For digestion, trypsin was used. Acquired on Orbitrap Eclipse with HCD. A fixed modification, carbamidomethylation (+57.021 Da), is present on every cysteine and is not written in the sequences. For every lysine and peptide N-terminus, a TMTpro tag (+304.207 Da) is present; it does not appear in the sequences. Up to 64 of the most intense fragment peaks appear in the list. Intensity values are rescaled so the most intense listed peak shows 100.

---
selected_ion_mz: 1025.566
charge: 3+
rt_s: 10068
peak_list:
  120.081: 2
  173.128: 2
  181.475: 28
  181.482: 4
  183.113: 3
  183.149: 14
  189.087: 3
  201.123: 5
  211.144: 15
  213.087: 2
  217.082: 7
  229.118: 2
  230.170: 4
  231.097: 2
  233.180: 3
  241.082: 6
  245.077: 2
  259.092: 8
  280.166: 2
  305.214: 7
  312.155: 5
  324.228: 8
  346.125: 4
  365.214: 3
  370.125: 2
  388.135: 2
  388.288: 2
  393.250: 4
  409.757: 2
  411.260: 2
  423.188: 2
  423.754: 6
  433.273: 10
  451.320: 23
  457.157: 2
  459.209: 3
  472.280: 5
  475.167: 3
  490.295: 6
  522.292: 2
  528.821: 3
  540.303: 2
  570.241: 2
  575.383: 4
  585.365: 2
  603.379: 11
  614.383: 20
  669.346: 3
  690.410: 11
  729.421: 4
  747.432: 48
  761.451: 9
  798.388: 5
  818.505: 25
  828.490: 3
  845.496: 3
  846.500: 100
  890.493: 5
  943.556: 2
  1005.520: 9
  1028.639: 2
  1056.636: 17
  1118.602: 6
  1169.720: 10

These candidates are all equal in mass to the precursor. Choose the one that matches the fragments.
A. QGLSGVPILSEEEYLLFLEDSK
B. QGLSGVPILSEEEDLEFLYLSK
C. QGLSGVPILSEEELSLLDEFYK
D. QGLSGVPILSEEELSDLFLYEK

The answer is C, QGLSGVPILSEEELSLLDEFYK.

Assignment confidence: 0.99
Fragment ions:
- b6, 846.500
- b5, 747.432
- a6, 818.505
- y1, 451.320
- y2, 614.383
- b8, 1056.636
- int PI, 211.144
- int PI-CO, 183.149
- b4, 690.410
- b3, 603.379
- b1, 433.273
- b9, 1169.720
- y3, 761.451
- y5, 1005.520
- int PIL, 324.228
- int EE, 259.092
- int SE, 217.082
- cleaved tag, 305.214
- int EE-H2O, 241.082
- b2, 490.295
- y6, 1118.602
- b2-H2O, 472.280
- int LS, 201.123
- y4, 890.493
- int SEE, 346.125
- a3, 575.383
- b5-H2O, 729.421
- int PILSEE, 669.346
- int SE-CO, 189.087
- int LSEE, 459.209
- int LS-H2O, 183.113
- b6-H2O, 828.490
- int SEEE, 475.167
- int LS-CO, 173.128
- int PILS, 411.260
- int DE, 245.077
- immonium F, 120.081
- b7, 943.556
- a8, 1028.639
- int EEE, 388.135
- int EEE-H2O, 370.125
- int EE-CO, 231.097
- b3-H2O, 585.365
- int LD, 229.118
- int PILSE, 540.303